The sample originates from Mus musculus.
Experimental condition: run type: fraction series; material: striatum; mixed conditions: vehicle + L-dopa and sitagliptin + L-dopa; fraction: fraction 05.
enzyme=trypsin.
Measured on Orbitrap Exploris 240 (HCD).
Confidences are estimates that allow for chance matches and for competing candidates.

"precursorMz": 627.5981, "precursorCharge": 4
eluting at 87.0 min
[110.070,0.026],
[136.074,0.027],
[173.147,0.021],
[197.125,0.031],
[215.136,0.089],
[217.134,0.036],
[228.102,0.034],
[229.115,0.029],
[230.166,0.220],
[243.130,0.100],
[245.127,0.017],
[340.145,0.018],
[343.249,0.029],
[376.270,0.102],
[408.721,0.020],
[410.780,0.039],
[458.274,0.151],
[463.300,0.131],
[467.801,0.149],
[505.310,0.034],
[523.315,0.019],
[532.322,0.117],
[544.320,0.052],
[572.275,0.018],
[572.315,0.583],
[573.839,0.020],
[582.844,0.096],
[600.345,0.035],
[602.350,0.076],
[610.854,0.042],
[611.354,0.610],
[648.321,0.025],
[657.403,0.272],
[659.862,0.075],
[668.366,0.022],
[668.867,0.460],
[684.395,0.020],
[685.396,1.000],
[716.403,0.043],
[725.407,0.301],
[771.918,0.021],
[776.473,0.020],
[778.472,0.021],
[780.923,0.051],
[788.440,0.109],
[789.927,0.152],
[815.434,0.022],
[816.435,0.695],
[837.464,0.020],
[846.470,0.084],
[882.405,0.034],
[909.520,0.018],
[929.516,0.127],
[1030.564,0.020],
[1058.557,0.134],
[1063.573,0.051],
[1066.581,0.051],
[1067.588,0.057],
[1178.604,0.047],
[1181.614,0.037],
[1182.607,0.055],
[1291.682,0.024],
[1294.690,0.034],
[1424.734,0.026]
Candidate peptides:
1. (tmt)-LDNLMLELDGTENK(tmt)SK(tmt) - 99%
Molecular formula: C100[13C]12H190N23[15N]3O35S
Theoretical neutral mass: 2506.3921 Da
Error: -11.5 ppm
Explained intensity: 88%
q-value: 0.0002
Measured neutral mass: 2506.363 Da
Residues the ladder does not order: none
Ions assigned:
[110.070,0.026] <unknown>,
[136.074,0.027] <unknown>,
[173.147,0.021] <unknown>,
[197.125,0.031] <unknown>,
[215.136,0.089] <int(LE-CO)>,
[217.134,0.036] <int(LM-CO)>,
[228.102,0.034] <unknown>,
[229.115,0.029] <int(LD)>,
[230.166,0.220] <intact tag>,
[243.130,0.100] <int(LE)>,
[245.127,0.017] <int(LM)>,
[340.145,0.018] <unknown>,
[343.249,0.029] <b1>,
[376.270,0.102] <y1>,
[408.721,0.020] <unknown>,
[410.780,0.039] <y3^2>,
[458.274,0.151] <b2>,
[463.300,0.131] <y2>,
[467.801,0.149] <y4^2>,
[505.310,0.034] <unknown>,
[523.315,0.019] <y5-H2O^2>,
[532.322,0.117] <y5^2>,
[544.320,0.052] <a3>,
[572.275,0.018] <unknown>,
[572.315,0.583] <b3>,
[573.839,0.020] <y6-H2O^2>,
[582.844,0.096] <y6^2>,
[600.345,0.035] <unknown>,
[602.350,0.076] <y7-H2O^2>,
[610.854,0.042] <unknown>,
[611.354,0.610] <y7^2>,
[648.321,0.025] <unknown>,
[657.403,0.272] <a4>,
[659.862,0.075] <y8-H2O^2>,
[668.366,0.022] <b4-NH3>,
[668.867,0.460] <y8^2>,
[684.395,0.020] <unknown>,
[685.396,1.000] <b4>,
[716.403,0.043] <y9-H2O^2>,
[725.407,0.301] <y9^2>,
[771.918,0.021] <unknown>,
[776.473,0.020] <unknown>,
[778.472,0.021] <unknown>,
[780.923,0.051] <y10-H2O^2>,
[788.440,0.109] <a5>,
[789.927,0.152] <y10^2>,
[815.434,0.022] <unknown>,
[816.435,0.695] <b5>,
[837.464,0.020] <y11-H2O^2>,
[846.470,0.084] <y11^2>,
[882.405,0.034] <unknown>,
[909.520,0.018] <unknown>,
[929.516,0.127] <b6>,
[1030.564,0.020] <a7>,
[1058.557,0.134] <b7>,
[1063.573,0.051] <unknown>,
[1066.581,0.051] <unknown>,
[1067.588,0.057] <unknown>,
[1178.604,0.047] <unknown>,
[1181.614,0.037] <unknown>,
[1182.607,0.055] <unknown>,
[1291.682,0.024] <unknown>,
[1294.690,0.034] <unknown>,
[1424.734,0.026] <unknown>